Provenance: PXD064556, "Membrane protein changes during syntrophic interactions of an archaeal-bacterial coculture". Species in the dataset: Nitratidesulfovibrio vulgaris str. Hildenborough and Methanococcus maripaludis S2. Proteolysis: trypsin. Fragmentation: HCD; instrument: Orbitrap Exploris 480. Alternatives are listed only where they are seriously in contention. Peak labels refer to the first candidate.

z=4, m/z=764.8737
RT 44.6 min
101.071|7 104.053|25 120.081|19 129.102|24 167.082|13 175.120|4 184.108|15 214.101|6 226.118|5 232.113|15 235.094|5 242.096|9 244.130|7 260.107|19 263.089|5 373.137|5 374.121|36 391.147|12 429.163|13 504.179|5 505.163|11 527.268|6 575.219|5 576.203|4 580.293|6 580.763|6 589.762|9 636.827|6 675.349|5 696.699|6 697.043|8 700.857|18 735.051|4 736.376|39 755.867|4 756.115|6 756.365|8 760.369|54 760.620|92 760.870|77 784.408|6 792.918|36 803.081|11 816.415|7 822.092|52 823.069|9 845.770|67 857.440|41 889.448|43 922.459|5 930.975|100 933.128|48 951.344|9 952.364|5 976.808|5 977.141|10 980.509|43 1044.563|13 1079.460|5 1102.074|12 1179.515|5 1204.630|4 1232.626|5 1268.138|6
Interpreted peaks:
  175.120 y(1) +R
  527.268 y(4) +HNT
  636.827 y(10)²⁺
  700.857 y(11)²⁺ +Q
  736.376 y(12)²⁺ +A
  792.918 y(13)²⁺ +I
  857.440 y(14)²⁺ +E
  930.975 y(15)²⁺ +F
  980.509 y(16)²⁺ +V
  1044.563 y(17)²⁺ +K
  696.699 y(17)³⁺
  1102.074 y(18)²⁺ +D
  735.051 y(18)³⁺
  803.081 y(20)³⁺ +GF
  1232.626 y(21)²⁺ +G
  822.092 y(21)³⁺
  1268.138 y(22)²⁺ +A
  845.770 y(22)³⁺
  889.448 y(23)³⁺ +M
  933.128 y(24)³⁺ +M
  976.808 y(25)³⁺ +M
  260.107 b(2) +QM
  391.147 b(3) +M
  784.408 y(13)-NH3²⁺
  922.459 y(15)-NH3²⁺
  242.096 b(2)-H2O
  373.137 b(3)-H2O
  374.121 b(3)-NH3
  504.179 b(4)-H2O
  505.163 b(4)-NH3
  575.219 b(5)-H2O
  576.203 b(5)-NH3
  1079.460 b(10)-H2O
  1179.515 b(11)-NH3
  589.762 b(11)-H2O²⁺
  101.071 a(1)
  232.113 a(2)
  760.369 parent-H2O⁴⁺
  760.620 parent-NH3⁴⁺
  235.094 internal MM-CO
  244.130 internal DK
  263.089 internal MM
  104.053 immonium M
  120.081 immonium F
  760.870 parent-NH3⁴⁺ 13C
  977.141 y(25)³⁺ 13C
Proposed peptides:
- QMMMAGGFDKVFEIAQIFRAEEHNTR (99%)
PTMs: none | Molecular formula: C133H206N38O39S3 | Calculated mass: 3055.4467 Da | Precursor mass error: +6.2 ppm | From protein: Aspartate--tRNA(Asp/Asn) ligase (aspS, Q6LWU0) | Organism: Methanococcus maripaludis | Order not shown by the fragments: G7-F8, I17-E22, H23-T25